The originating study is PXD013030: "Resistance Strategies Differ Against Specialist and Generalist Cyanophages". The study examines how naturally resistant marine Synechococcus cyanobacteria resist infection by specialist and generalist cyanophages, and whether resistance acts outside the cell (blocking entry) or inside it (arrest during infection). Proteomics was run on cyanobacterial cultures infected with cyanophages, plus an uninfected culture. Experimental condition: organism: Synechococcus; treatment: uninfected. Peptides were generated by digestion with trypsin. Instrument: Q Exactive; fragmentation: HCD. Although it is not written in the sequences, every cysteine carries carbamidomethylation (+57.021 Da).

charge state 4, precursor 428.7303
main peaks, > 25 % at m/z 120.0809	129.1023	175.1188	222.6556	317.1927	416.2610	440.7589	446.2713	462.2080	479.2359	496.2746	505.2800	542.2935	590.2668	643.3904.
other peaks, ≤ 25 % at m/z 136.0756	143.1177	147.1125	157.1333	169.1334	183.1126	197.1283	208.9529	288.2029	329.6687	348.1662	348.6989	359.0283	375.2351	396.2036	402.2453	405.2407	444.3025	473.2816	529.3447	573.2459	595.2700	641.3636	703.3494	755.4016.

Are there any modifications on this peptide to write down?
Yes, cyclisation to pyroglutamate on the N-terminus.

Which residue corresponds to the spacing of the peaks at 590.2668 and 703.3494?
Peak-to-peak difference 113.0826; matches leucine or isoleucine (L/I), residue mass 113.0841.

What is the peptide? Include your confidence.
(pyro)-QVHNQLEALHDLRR, firm

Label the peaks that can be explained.
- 175.1188: y1
- 183.1126: a2
- 222.6556: y3²⁺
- 348.1662: b3
- 348.6989: y5²⁺
- 405.2407: y6²⁺
- 440.7589: y7²⁺
- 444.3025: y3
- 462.2080: b4
- 479.2359: internal-VHNQ
- 496.2746: y8-H2O²⁺
- 505.2800: y8²⁺
- 573.2459: b5-NH3
- 590.2668: b5
- 703.3494: b6

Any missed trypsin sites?
It contains 1, located after R13.

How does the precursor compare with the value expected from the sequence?
Calculated m/z 428.7301 implies an error of +0.4 ppm.

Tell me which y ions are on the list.
y1, y3, y5, y6, y7 and y8.